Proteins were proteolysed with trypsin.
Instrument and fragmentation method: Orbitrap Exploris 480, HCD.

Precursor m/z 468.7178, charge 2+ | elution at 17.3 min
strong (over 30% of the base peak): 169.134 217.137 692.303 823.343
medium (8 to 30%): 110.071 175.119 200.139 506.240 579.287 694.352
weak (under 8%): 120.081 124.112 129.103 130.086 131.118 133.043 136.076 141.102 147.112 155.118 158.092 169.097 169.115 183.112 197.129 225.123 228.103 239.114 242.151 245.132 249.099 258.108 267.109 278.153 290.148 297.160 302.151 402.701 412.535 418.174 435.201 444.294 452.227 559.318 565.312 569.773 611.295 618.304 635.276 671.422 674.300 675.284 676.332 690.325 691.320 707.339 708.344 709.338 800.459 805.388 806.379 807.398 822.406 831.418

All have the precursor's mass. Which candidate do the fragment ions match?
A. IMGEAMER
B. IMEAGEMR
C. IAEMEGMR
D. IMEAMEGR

The answer is A. Matching the b and y ions to the spectrum gives 8 for A, 5 for B, 2 for C and 4 for D.

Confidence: 0.99
Peak assignments:
m/z 692.303: y6
m/z 217.137: a2
m/z 823.343: y7
m/z 506.240: y4
m/z 175.119: y1
m/z 245.132: b2
m/z 635.276: y5
m/z 435.201: y3
m/z 258.108: int. GEA
m/z 675.284: y6-NH3
m/z 418.174: y3-NH3
m/z 302.151: b3
m/z 674.300: y6-H2O
m/z 158.092: y1-NH3